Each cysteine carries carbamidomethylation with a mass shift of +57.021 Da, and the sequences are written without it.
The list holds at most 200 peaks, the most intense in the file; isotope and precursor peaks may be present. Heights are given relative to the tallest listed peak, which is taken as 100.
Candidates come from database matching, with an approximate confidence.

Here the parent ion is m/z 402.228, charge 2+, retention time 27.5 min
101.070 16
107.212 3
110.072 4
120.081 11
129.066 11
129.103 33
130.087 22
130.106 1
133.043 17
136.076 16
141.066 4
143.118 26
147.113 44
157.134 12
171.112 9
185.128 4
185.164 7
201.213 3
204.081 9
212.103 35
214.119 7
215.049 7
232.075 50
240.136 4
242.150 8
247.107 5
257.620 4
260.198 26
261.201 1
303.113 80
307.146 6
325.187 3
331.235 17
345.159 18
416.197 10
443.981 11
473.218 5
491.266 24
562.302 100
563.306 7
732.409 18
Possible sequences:
- AGIACAIK | very strong, 99%
Mods: only the fixed ones
Theoretical neutral mass: 802.4371 Da
Intensity explained: 81%
Bonds covered: 7 of 7
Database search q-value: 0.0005
Residues the ladder does not order: none
Fragment matches: y5 = 562.302, internal-ACA = 303.113, internal-AC = 232.075, y1 = 147.113, y1-H2O = 129.103, internal-GI-CO = 143.118, y2 = 260.198, y4 = 491.266, y1-NH3 = 130.087, internal-IAC = 345.159, y7 = 732.409, Imm-C(cam) = 133.043, y3 = 331.235, a2 = 101.070, internal-IA-CO = 157.134, b2 = 129.066, internal-IACA = 416.197, internal-AC-CO = 204.081, internal-GI = 171.112, b3 = 242.150, y5 isotope = 563.306, b5 = 473.218, internal-IA = 185.128, y1-H2O isotope = 130.106, y2 isotope = 261.201

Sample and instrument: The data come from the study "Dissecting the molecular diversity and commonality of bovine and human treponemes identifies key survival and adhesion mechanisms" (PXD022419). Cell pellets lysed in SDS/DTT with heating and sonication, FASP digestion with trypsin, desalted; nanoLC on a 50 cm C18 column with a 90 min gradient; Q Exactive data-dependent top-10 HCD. Experimental condition: material: cell pellet. The sample was digested using trypsin. Instrument of acquisition: Q Exactive.